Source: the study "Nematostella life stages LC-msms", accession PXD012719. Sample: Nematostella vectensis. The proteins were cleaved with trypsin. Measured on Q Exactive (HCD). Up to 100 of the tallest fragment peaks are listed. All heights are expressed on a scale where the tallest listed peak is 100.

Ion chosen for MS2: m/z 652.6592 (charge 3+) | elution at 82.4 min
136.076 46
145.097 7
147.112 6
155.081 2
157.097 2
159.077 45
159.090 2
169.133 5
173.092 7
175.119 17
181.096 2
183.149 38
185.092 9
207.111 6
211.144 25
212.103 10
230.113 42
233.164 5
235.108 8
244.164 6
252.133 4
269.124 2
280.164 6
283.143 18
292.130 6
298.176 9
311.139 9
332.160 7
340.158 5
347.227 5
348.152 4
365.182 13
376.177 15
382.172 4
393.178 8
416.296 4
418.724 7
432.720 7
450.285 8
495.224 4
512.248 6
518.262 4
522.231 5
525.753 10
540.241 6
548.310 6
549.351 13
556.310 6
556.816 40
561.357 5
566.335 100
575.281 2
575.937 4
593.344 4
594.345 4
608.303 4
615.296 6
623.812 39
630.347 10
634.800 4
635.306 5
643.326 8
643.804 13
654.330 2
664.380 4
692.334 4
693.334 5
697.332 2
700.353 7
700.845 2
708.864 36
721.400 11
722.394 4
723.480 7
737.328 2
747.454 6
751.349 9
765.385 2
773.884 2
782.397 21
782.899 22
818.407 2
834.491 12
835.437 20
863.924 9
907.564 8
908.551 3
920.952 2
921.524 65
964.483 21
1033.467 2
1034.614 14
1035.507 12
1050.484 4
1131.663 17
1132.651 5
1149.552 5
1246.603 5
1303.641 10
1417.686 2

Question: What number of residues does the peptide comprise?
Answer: It contains 18 residues.

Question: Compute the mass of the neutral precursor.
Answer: The expression (m/z − 1.00728) × 3 evaluates to 1954.956 Da.

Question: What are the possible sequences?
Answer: TGAYFLGPNAENGN(deam)VFKR
ID confidence: secure

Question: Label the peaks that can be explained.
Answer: 175.119 = y1; 450.285 = y3; 549.351 = y4; 664.380 = y5; 721.400 = y6; 835.437 = y7; 964.483 = y8; 1035.507 = y9; 518.262 = y9 2+; 1149.552 = y10; 575.281 = y10 2+; 1246.603 = y11; 623.812 = y11 2+; 1303.641 = y12; 708.864 = y13 2+; 782.397 = y14 2+; 863.924 = y15 2+; 159.077 = b2; 230.113 = b3; 393.178 = b4; 540.241 = b5; 818.407 = y7-NH3; 615.296 = y11-NH3 2+; 643.326 = y12-H2O 2+; 643.804 = y12-NH3 2+; 700.353 = y13-NH3 2+; 773.884 = y14-NH3 2+; 212.103 = b3-H2O; 522.231 = b5-H2O; 692.334 = b7-H2O; 365.182 = a4; 512.248 = a5; 269.124 = internal GPN; 292.130 = internal GAY; 340.158 = internal GPNA; 136.076 = imm(Y); 782.899 = y14 2+ iso1

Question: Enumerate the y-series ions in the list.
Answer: y1, y3, y4, y5, y6, y7, y8, y9, y10, y11, y12, y13, y14 and y15.

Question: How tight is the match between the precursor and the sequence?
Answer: Theoretical m/z = 652.6585, thus error = +1.0 ppm.